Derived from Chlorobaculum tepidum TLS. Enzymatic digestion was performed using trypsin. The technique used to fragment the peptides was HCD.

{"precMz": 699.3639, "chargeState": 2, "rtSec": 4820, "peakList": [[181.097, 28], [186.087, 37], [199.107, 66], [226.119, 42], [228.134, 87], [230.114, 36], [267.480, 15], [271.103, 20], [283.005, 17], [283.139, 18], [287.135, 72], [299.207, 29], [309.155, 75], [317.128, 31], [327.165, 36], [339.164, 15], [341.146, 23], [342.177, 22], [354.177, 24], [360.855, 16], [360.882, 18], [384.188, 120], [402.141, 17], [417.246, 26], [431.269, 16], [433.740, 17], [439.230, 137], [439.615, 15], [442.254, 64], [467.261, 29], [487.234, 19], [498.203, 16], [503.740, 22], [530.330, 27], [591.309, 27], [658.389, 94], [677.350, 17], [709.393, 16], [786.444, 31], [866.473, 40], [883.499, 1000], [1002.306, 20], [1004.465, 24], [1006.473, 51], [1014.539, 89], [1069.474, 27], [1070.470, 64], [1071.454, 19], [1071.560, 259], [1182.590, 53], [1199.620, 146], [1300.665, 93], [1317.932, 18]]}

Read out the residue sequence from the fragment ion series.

The precursor appears at m/z 699.3639 with charge 2+; its neutral mass is 1396.713 Da.

y ions: C-terminus first, starting mass water plus a proton (19.018):
y ion 417.246: +398.228 = residues left unassigned
y ion 530.330: +113.084 = L/I
y ion 658.389: +128.059 = a gap consistent with Q, or A + G
y ion 786.444: +128.055 = Q
y ion 883.499: +97.055 = P
y ion 1014.539: +131.040 = M
y ion 1071.560: +57.021 = G
y ion 1199.620: +128.060 = Q
y ion 1300.665: +101.045 = T
The last y ion falls 97.06 short of MH+, which corresponds to P

The b-ion series, read from the N-terminus, with a start of 1.007 (one proton):
b2 199.107: +198.100 = a gap consistent with P + T
b3 327.165: +128.058 = Q
b4 384.188: +57.023 = G

Sequence with mass gaps: PTQGMPQ[128.059]L[398.228]. Mass does not tell L from I, so L stands for either.

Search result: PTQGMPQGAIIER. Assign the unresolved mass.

- GA: calculated 128.059, observed 128.059
- IER: calculated 398.228, observed 398.228
Total: 1396.713 Da calculated, 1396.713 Da from the precursor.

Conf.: 0.99
Explained peaks: b2-H2O at 181.097; QG internal at 186.087; b2 at 199.107; PQ internal at 226.119; TQ internal at 230.114; PQG internal at 283.139; y2-NH3 at 287.135; b3-H2O at 309.155; QGM internal at 317.128; b3 at 327.165; PQGA internal at 354.177; b4 at 384.188; y3 at 417.246; y8-NH3²⁺ at 433.740; y8²⁺ at 442.254; PQGAI internal at 467.261; b5-NH3 at 498.203; y4 at 530.330; y11-H2O²⁺ at 591.309; y6 at 658.389; y7 at 786.444; y8-NH3 at 866.473; y8 at 883.499; y9 at 1014.539; y10 at 1071.560; y11-NH3 at 1182.590; y11 at 1199.620; y12 at 1300.665